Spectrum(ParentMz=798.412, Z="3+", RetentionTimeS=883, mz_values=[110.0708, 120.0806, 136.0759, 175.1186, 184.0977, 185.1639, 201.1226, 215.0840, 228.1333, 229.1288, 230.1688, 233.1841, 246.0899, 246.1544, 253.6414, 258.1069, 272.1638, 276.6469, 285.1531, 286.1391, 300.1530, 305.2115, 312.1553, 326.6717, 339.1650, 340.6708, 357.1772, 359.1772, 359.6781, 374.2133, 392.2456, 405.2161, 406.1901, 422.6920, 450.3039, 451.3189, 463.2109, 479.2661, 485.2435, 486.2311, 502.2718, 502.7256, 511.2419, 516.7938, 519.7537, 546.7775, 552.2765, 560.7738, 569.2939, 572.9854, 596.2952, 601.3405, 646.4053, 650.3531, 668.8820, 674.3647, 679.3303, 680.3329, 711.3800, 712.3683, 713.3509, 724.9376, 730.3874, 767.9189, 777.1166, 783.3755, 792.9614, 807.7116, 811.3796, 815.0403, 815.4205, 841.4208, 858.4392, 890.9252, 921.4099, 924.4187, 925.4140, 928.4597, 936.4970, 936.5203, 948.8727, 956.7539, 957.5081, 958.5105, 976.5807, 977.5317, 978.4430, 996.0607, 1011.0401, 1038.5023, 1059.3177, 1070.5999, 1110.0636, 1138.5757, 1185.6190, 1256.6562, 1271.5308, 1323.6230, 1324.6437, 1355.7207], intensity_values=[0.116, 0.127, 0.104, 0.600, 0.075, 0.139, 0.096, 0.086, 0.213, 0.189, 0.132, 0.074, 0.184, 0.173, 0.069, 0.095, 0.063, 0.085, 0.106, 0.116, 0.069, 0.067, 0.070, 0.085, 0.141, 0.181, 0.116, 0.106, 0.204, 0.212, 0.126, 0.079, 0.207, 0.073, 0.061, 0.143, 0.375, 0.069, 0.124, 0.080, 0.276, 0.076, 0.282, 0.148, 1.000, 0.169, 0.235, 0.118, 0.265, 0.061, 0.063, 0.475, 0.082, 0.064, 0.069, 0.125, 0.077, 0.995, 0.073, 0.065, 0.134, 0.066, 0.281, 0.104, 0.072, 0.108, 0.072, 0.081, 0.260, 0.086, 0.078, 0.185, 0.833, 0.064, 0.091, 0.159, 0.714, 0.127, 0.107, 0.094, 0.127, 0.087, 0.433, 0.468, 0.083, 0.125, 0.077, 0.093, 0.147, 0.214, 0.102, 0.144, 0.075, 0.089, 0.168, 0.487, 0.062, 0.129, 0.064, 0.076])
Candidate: (+304.21)-SC(+57.02)QMNLVADLVQEVQQAR
Confidence: 99%
Elemental formula: C93[13C]7H170N28[15N]2O33S2 | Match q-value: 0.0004 | Protein match: FAS-associated death domain protein (FADD, Q13158) | Protein positions: 167-184 | Protein's organism: Homo sapiens | Precursor neutral mass: 2392.214 Da | Order taken from the database: none
Assigned peaks: 175.1186 (y1); 246.1544 (y2); 374.2133 (y3); 502.2718 (y4); 601.3405 (y5); 730.3874 (y6); 858.4392 (y7); 957.5081 (y8); 1070.5999 (y9); 1185.6190 (y10); 1256.6562 (y11); 1355.7207 (y12); 392.2456 (b1); 552.2765 (b2); 680.3329 (b3); 811.3796 (b4); 925.4140 (b5); 1038.5023 (b6); 1323.6230 (b9); 229.1288 (y2-NH3); 485.2435 (y4-NH3); 712.3683 (y6-H2O); 713.3509 (y6-NH3); 357.1772 (y6-NH3++); 841.4208 (y7-NH3); 783.3755 (a4); 228.1333 (internal-NL); 246.0899 (internal-MN); 258.1069 (internal-QE); 286.1391 (internal-VAD); 300.1530 (internal-ADL); 305.2115 (tag ion); 958.5105 (y8 M+1)

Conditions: Species sampled: Homo sapiens. Sample details: run type: fraction series; material: spinal cord tissue; extract: high-pH reversed-phase peptide fraction; fraction: 86. The protein sample was treated with trypsin for digestion. Run on Orbitrap Astral, fragmented with HCD.